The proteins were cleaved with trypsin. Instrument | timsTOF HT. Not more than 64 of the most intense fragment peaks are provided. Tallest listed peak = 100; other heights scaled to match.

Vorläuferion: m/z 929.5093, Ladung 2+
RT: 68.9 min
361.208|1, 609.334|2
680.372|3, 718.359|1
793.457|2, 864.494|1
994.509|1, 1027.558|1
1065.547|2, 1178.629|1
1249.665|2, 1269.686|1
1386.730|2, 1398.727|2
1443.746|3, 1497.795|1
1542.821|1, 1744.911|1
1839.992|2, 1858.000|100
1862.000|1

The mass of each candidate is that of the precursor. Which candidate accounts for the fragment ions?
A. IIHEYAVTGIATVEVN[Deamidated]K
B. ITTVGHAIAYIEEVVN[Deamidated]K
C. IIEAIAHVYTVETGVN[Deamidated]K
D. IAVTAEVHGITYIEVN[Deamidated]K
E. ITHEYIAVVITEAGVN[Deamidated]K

Choose B, ITTVGHAIAYIEEVVN[Deamidated]K.

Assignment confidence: confident
Marked peaks: parent = 1858.000, b7 = 680.372, y13 = 1443.746, y12 = 1386.730, b13 = 1398.727, b8 = 793.457, y11 = 1249.665, b6 = 609.334, y9 = 1065.547, y10 = 1178.629, b9 = 864.494, y3 = 361.208, b10 = 1027.558, y8 = 994.509, y16 = 1744.911, y6 = 718.359, b14 = 1497.795, y14 = 1542.821, b12 = 1269.686